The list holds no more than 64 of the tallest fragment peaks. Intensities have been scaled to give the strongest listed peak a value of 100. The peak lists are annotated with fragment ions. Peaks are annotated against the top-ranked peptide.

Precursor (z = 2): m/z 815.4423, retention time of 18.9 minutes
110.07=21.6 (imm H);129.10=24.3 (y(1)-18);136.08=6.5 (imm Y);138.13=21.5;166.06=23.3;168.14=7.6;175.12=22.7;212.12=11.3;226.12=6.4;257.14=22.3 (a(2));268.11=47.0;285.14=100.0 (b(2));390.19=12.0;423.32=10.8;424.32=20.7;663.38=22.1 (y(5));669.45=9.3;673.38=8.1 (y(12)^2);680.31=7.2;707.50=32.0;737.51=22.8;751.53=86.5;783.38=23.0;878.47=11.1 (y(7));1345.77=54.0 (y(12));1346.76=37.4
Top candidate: FHPASVLSQPQYKK, 0.60

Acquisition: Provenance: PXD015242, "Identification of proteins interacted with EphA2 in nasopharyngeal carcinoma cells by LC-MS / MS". The sample material stems from Homo sapiens. Sample conditions: strain: 5-8F nasopharyngeal carcinoma cell line; material: cell lysate; health: nasopharyngeal carcinoma; extract: anti-EphA2 co-immunoprecipitate, SDS-PAGE in-gel tryptic digest. Protease for the digest: trypsin. Instrument: Q Exactive; fragmentation: HCD.